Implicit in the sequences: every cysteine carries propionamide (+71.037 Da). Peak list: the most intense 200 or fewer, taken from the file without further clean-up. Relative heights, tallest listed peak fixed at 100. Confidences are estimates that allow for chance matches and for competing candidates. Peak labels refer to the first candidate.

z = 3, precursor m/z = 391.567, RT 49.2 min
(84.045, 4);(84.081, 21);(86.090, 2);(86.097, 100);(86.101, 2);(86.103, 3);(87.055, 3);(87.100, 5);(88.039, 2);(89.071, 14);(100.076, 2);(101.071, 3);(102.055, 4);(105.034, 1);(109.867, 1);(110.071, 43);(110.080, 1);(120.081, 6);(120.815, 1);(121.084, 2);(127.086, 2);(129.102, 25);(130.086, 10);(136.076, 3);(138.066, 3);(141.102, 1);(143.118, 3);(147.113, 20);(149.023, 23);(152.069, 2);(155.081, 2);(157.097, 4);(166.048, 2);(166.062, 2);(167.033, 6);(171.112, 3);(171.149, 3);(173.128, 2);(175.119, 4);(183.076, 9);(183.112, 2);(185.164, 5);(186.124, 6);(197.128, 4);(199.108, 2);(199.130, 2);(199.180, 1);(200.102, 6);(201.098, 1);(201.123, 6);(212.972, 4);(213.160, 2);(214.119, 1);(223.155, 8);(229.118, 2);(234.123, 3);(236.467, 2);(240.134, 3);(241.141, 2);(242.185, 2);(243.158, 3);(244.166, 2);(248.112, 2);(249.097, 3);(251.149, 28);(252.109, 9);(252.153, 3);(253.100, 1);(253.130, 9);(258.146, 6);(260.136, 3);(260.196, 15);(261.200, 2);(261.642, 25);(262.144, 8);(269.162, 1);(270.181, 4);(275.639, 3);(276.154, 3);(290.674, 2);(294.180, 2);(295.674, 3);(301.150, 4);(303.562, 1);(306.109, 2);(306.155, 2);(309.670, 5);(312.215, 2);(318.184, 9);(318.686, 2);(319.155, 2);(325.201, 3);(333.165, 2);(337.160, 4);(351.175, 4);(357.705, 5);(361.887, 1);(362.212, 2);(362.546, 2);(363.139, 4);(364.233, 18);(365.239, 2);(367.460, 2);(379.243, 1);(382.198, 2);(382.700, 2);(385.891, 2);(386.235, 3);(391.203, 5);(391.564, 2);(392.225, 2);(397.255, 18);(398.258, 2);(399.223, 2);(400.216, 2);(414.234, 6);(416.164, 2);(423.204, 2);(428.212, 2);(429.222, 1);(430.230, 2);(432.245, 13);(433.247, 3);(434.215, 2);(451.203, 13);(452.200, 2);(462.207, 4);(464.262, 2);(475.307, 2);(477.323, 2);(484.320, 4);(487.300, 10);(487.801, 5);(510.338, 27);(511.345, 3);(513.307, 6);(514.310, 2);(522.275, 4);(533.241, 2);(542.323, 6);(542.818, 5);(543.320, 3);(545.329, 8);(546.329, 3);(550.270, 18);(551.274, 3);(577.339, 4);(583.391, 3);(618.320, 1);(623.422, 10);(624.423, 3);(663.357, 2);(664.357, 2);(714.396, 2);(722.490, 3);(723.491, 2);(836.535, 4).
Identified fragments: y1 (147.113); y2 (260.196); y3 (397.255); y3^2 (199.130); y4 (510.338); y5 (623.422); y5^2 (312.215); y6 (722.490); y7 (836.535); y8^2 (487.300); y8^3 (325.201); b2 (200.102); b3 (337.160); b4 (451.203); b5 (550.270); b5^2 (275.639); b6 (663.357); y1-H2O (129.102); y1-NH3 (130.086); y2-H2O (242.185); y3-H2O (379.243); y9-NH3^2 (542.818); b2-NH3 (183.076); b3-H2O (319.155); b5-NH3 (533.241); a5 (522.275); precursor-NH3^3 (385.891); precursor^3 (391.564); internal-VL-CO (185.164); internal-NV-CO (186.124); internal-VL (213.160); internal-NV (214.119); internal-LH-CO (223.155); internal-LH (251.149); internal-HN (252.109); internal-HNV (351.175); internal-LLH (364.233); internal-HNVL (464.262); immonium Q-NH3 (84.045); immonium K-NH3 (84.081); immonium L/I (86.097); immonium N (87.055); immonium Q (101.071); immonium H (110.071); internal-LH iso1 (252.153); y2 iso1 (261.200); internal-LLH iso1 (365.239); y3 iso1 (398.258); y8^2 iso1 (487.801); y4 iso1 (511.345); y9-NH3^2 iso1 (543.320); b5 iso1 (551.274); y5 iso1 (624.423); b6 iso1 (664.357); y6 iso1 (723.491)
First choice: AQHNVLLHLK 99%
Modifications: none; Formula: C53H89N17O13; Monoisotopic mass: 1171.6826 Da; Explained intensity: 59%; Cleavages seen: 8 of 9; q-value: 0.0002; From protein: Endoribonuclease LACTB2 (LACTB2, Q1LZ83); Location: 257-266; Organism: Bos taurus; Precursor neutral mass: 1171.679 Da; Peptide ends: one end was not made by the enzyme; Order not fixed by the main ion series: A1-Q2

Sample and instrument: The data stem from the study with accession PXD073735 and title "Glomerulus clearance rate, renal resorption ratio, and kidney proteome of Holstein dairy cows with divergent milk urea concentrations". organism=Bos taurus. The sample: strain: German Holstein; material: kidney cortex and medulla; medium: total mixed ration, 15% crude protein. The sample was digested using trypsin. The instrument in this experiment was Q Exactive HF.